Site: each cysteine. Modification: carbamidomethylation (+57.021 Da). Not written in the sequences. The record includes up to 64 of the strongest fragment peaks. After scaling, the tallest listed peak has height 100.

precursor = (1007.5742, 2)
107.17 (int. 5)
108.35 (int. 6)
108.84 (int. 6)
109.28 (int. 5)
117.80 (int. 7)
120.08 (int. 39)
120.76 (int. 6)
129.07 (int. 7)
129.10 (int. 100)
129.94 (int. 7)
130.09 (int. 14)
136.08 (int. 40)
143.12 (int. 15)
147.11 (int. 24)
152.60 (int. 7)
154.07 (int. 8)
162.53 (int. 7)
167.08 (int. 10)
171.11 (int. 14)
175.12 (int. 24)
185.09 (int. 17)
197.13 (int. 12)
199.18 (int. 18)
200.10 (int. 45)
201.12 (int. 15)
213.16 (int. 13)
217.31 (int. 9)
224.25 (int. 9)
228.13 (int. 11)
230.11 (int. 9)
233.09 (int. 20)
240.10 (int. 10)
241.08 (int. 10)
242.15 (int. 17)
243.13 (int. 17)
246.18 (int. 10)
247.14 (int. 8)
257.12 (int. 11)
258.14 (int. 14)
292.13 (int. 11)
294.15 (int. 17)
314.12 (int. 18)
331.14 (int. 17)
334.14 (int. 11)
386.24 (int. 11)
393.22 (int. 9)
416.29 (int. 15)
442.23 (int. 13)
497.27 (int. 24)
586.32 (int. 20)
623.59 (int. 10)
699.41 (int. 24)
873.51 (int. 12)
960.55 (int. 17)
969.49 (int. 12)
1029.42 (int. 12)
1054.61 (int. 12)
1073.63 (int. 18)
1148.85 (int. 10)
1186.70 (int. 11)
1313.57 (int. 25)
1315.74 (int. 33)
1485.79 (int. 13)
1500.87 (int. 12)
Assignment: SGLKEAIEILSGTEGIAVVK - 99%
Modified residues: none
Explained intensity: 38%
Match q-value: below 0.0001
Stretches of unproven order: S1-L3, E5-A6, G12-G15, A17-V18
Peak identities:
107.17 (int. 5) "unknown"
108.35 (int. 6) "unknown"
108.84 (int. 6) "unknown"
109.28 (int. 5) "unknown"
117.80 (int. 7) "unknown"
120.08 (int. 39) "unknown"
120.76 (int. 6) "unknown"
129.07 (int. 7) "unknown"
129.10 (int. 100) "y1-H2O"
129.94 (int. 7) "unknown"
130.09 (int. 14) "y1-NH3"
136.08 (int. 40) "unknown"
143.12 (int. 15) "unknown"
147.11 (int. 24) "y1"
152.60 (int. 7) "unknown"
154.07 (int. 8) "unknown"
162.53 (int. 7) "unknown"
167.08 (int. 10) "unknown"
171.11 (int. 14) "unknown"
175.12 (int. 24) "unknown"
185.09 (int. 17) "unknown"
197.13 (int. 12) "unknown"
199.18 (int. 18) "unknown"
200.10 (int. 45) "unknown"
201.12 (int. 15) "unknown"
213.16 (int. 13) "unknown"
217.31 (int. 9) "unknown"
224.25 (int. 9) "unknown"
228.13 (int. 11) "unknown"
230.11 (int. 9) "unknown"
233.09 (int. 20) "unknown"
240.10 (int. 10) "unknown"
241.08 (int. 10) "unknown"
242.15 (int. 17) "int. GIA"
243.13 (int. 17) "unknown"
246.18 (int. 10) "y2"
247.14 (int. 8) "unknown"
257.12 (int. 11) "unknown"
258.14 (int. 14) "b3"
292.13 (int. 11) "unknown"
294.15 (int. 17) "unknown"
314.12 (int. 18) "unknown"
331.14 (int. 17) "unknown"
334.14 (int. 11) "unknown"
386.24 (int. 11) "b4"
393.22 (int. 9) "unknown"
416.29 (int. 15) "y4"
442.23 (int. 13) "unknown"
497.27 (int. 24) "b5-H2O"
586.32 (int. 20) "b6"
623.59 (int. 10) "unknown"
699.41 (int. 24) "b7"
873.51 (int. 12) "y9"
960.55 (int. 17) "y10"
969.49 (int. 12) "unknown"
1029.42 (int. 12) "unknown"
1054.61 (int. 12) "b10"
1073.63 (int. 18) "y11"
1148.85 (int. 10) "unknown"
1186.70 (int. 11) "y12"
1313.57 (int. 25) "unknown"
1315.74 (int. 33) "y13"
1485.79 (int. 13) "b15"
1500.87 (int. 12) "unknown"

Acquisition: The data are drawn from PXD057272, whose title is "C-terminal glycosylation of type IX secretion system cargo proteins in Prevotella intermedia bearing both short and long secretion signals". Sample organism: Prevotella intermedia ATCC 25611 = DSM 20706. Experimental condition: strain: ATCC 25611; medium: brain-heart infusion and tryptic soy broth with hemin, vitamin K and cysteine; time: 24 h growth. Digestion enzyme: trypsin. Acquisition instrument: Orbitrap Fusion Lumos.